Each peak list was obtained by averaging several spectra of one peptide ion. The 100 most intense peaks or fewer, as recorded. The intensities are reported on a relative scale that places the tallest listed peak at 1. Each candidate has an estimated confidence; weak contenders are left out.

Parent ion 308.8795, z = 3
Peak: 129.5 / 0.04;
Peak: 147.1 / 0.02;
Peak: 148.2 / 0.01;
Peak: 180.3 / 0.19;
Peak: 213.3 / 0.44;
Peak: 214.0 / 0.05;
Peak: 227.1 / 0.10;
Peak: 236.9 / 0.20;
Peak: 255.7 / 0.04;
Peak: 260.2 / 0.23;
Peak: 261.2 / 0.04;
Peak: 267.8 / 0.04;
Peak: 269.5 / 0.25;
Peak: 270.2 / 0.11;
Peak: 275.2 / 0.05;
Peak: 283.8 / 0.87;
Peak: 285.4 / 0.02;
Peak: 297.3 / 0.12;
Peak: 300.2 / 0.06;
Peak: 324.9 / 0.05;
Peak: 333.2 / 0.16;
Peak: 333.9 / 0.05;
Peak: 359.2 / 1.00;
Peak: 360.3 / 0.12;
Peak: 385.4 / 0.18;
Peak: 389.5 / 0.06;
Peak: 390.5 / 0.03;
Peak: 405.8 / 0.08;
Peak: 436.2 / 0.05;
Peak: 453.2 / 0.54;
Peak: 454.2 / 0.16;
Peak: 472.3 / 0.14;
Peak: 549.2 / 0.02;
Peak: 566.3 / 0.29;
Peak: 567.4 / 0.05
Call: NKPILVIK [99%]
Modified residues: none
Intensity explained: 72%
Bond coverage: 5 of 7
Organism: Escherichia coli
Identified fragments:
- 147.1: y1
- 260.2: y2
- 359.2: y3
- 180.3: y3^2
- 472.3: y4
- 236.9: y4^2
- 405.8: y7^2
- 453.2: b4
- 227.1: b4^2
- 566.3: b5
- 283.8: b5^2
- 333.2: b6^2
- 436.2: b4-NH3
- 360.3: y3 iso1
- 454.2: b4 iso1
- 567.4: b5 iso1

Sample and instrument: Taxonomy: Escherichia coli. Fragmentation method: CID. Fragment tolerance: 0.5 m/z.